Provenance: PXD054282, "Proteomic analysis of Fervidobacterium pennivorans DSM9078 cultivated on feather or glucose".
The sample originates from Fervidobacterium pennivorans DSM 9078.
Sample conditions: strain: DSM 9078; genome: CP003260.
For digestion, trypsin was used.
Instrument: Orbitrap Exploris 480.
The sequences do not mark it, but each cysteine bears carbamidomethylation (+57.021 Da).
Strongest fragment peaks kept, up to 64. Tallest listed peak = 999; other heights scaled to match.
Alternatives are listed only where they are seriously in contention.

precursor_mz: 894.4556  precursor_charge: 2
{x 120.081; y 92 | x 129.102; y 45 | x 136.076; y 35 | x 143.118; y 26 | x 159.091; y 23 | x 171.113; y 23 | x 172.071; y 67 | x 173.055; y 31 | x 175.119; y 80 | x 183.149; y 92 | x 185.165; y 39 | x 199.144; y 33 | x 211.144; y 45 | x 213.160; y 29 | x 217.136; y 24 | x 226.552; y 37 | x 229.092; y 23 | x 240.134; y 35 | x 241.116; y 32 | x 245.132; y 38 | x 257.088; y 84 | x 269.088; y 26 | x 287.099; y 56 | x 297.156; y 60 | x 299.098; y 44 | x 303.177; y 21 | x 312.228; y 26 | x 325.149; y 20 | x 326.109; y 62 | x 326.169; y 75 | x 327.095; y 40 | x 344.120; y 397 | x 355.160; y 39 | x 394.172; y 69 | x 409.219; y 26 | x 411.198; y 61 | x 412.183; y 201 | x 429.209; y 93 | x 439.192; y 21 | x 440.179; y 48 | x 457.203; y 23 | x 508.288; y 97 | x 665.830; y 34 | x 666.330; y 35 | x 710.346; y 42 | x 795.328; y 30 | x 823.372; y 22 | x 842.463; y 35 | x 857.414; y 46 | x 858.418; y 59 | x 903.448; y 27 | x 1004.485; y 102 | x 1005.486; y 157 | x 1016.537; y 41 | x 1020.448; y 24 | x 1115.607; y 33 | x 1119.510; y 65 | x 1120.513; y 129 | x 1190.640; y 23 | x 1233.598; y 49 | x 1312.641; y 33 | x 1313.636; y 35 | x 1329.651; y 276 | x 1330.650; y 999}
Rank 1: ESIEDVVLQLTEQER (90%)
Modified residues: none
Molecular formula: C75H126N20O30
Error: +1.0 ppm
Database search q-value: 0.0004
Source protein: Mismatch repair ATPase (MutS family) (Ferpe_0544, H9UAY9)
Position in protein: 184-198
Neutral mass: 1786.897 Da
Order not shown by the fragments: E1-V6, Q9-E14
Annotation:
y_1: 175.119
y_7: 903.448
y_8: 1016.537
y_9: 1115.607